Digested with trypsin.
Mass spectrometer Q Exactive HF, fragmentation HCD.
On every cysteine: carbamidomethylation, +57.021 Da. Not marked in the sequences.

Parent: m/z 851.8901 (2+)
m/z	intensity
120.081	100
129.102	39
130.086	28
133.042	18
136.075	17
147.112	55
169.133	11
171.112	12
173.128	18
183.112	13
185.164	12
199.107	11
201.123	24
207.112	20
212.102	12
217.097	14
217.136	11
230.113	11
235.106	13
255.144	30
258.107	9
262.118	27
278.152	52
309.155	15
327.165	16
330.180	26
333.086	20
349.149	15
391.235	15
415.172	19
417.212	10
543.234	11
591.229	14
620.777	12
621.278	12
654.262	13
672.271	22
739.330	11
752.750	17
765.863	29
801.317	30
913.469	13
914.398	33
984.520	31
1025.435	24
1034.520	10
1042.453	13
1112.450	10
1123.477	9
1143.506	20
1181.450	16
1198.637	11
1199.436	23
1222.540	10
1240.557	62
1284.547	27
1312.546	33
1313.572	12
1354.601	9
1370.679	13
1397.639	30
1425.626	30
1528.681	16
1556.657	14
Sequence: not identified